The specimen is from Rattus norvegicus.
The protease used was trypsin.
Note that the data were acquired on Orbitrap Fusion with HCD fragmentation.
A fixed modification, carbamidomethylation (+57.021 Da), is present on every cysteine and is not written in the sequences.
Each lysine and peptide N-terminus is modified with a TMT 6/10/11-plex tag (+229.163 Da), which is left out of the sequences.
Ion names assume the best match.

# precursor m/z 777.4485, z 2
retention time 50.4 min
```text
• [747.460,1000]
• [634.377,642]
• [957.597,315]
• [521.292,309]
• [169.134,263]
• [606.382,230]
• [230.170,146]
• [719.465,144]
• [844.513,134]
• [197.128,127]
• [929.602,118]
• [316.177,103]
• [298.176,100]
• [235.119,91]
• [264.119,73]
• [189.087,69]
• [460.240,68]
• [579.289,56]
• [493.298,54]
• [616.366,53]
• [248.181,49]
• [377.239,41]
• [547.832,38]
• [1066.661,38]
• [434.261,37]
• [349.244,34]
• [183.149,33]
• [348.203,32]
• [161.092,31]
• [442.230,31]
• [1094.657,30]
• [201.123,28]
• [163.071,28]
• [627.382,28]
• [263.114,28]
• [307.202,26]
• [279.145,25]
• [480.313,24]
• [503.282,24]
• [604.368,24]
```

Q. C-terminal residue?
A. G = glycine.

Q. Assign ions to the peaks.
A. 163.071 is y2 | 264.119 is y3 | 460.240 is y5 | 377.239 is b1 | 434.261 is b2 | 521.292 is b3 | 634.377 is b4 | 747.460 is b5 | 844.513 is b6 | 957.597 is b7 | 1094.657 is b8 | 547.832 is b8^2 | 442.230 is y5-H2O | 579.289 is y6-H2O | 503.282 is b3-H2O | 616.366 is b4-H2O | 349.244 is a1 | 493.298 is a3 | 606.382 is a4 | 719.465 is a5 | 929.602 is a7 | 1066.661 is a8 | 161.092 is internal TS-CO | 169.134 is internal PV-CO | 189.087 is internal TS | 197.128 is internal PV | 201.123 is internal SL | 235.119 is internal HP | 298.176 is internal PVT | 348.203 is internal PIH | 230.170 is whole tag

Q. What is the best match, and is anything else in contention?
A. FGSLLPIHPVTSG
Probability: 99%